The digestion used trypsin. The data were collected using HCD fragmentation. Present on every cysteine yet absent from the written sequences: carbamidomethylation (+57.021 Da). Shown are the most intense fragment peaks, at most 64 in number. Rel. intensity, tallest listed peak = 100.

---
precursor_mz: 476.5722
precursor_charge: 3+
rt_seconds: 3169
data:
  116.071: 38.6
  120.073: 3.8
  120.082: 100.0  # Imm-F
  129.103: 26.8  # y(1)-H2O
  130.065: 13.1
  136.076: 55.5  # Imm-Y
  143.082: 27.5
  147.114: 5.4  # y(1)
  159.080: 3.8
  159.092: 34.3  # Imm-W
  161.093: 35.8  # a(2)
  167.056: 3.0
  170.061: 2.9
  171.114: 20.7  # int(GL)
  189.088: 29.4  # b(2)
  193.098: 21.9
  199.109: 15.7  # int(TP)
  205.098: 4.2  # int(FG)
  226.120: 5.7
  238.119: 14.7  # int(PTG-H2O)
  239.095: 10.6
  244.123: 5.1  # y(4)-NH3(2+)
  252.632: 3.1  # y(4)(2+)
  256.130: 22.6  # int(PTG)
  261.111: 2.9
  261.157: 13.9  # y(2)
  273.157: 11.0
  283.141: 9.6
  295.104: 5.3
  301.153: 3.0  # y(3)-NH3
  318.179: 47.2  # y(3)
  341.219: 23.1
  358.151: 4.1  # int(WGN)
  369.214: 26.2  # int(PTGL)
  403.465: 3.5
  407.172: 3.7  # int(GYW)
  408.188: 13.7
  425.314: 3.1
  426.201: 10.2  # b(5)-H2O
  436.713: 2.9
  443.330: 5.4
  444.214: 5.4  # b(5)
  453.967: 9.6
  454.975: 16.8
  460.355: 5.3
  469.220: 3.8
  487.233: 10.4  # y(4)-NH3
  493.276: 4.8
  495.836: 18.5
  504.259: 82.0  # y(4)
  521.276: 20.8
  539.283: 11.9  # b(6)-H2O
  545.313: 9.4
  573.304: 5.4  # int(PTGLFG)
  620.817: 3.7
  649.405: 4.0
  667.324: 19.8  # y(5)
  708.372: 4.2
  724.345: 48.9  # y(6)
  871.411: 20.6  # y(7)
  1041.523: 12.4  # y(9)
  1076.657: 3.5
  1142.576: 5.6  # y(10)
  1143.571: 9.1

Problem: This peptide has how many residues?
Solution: 13 residues long.

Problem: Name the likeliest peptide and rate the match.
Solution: STPTGLFGYWGNK
Estimated probability: 99%

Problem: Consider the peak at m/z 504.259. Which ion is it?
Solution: The peak at m/z 504.259 belongs to y(4), i.e. the last 4 residues (WGNK), charge 1+.

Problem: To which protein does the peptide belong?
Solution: Inositol polyphosphate 5-phosphatase K (INPP5K, Q9BT40), residues 117 to 129.